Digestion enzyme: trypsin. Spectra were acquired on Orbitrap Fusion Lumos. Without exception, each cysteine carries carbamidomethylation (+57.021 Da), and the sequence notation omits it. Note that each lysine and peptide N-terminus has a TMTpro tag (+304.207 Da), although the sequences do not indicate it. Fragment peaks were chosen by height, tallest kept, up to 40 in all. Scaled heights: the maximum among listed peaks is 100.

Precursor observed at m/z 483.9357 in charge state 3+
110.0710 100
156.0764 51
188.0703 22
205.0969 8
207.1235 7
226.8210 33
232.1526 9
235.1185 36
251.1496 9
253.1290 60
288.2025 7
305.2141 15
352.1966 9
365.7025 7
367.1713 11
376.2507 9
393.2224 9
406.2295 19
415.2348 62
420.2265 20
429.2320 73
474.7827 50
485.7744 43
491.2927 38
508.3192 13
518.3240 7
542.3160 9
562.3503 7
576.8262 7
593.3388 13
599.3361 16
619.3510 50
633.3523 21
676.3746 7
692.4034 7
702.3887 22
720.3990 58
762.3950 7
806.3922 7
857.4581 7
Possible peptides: {"WQTHLINPH": "firm"}
Chemical formula: C61[13C]7H101N17[15N]2O16
Monoisotopic mass: 1448.7849 Da
Precursor error: +0.2 ppm
Share of listed intensity explained: 68%
Bonds covered: 8 of 8
Observed mass: 1448.785 Da
Peptide ends: one end was not made by the enzyme
Residues the ladder does not order: none
Labelled peaks: 110.07 -> immonium H | 156.08 -> y1 | 235.12 -> y2-H2O | 251.15 -> int HL | 253.13 -> y2 | 305.21 -> tag ion | 352.20 -> int THL | 365.70 -> y6++ | 367.17 -> y3 | 420.23 -> b4-H2O++ | 429.23 -> b4++ | 485.77 -> b5++ | 491.29 -> b1 | 542.32 -> b6++ | 593.34 -> y5 | 599.34 -> b7++ | 619.35 -> b2 | 692.40 -> a3 | 702.39 -> b3-H2O | 720.40 -> b3 | 857.46 -> b4